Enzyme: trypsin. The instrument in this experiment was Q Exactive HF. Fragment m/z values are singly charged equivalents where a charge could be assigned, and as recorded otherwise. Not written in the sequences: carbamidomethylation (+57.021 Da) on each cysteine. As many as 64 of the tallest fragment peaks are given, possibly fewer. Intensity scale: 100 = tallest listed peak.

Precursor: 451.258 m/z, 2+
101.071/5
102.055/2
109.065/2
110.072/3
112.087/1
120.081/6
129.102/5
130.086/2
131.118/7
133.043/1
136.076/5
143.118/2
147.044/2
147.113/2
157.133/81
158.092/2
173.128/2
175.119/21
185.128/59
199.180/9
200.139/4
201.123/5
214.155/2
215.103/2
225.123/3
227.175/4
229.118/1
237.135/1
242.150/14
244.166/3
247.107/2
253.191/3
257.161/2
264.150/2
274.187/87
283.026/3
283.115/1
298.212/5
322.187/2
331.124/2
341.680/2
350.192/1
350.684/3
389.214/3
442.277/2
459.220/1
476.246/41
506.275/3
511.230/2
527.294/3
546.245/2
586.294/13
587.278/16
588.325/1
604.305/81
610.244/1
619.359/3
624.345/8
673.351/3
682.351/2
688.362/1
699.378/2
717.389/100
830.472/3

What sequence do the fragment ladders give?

Neutral precursor mass: 900.501 Da, from m/z 451.258 at charge 2+.

y series, C-terminal residue first, counted from water plus a proton (19.018):
y1 175.119: +156.101 = R
y2 274.187: +99.068 = V
y3 389.214: +115.027 = D
y4 476.246: +87.032 = S
y5 604.305: +128.059 = Q
y6 717.389: +113.084 = L/I
y7 830.472: +113.083 = L/I
Gap between the last y ion and the whole peptide (MH+): 71.04 = A

b series from the N-terminal end, starting value H+ (1.007):
b2 185.128: +184.121 = a gap, perhaps A + L/I
b3 298.212: +113.084 = L/I

Sequence matched: ALLQSDVR (theoretical mass 900.503 Da). The mass differences alone cannot distinguish L from I.

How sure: 0.99
Interpreted peaks:
175.119: y1+
274.187: y2+
389.214: y3+
476.246: y4+
604.305: y5+
717.389: y6+
830.472: y7+
185.128: b2+
298.212: b3+
158.092: y1-NH3+
257.161: y2-NH3+
459.220: y4-NH3+
586.294: y5-H2O+
587.278: y5-NH3+
699.378: y6-H2O+
350.192: y6-H2O++
350.684: y6-NH3++
157.133: a2+
199.180: internal-LL-CO
214.155: internal-LQ-CO
215.103: internal-DV
227.175: internal-LL
242.150: internal-LQ
331.124: internal-QSD
101.071: immonium Q
112.087: immonium R-NH3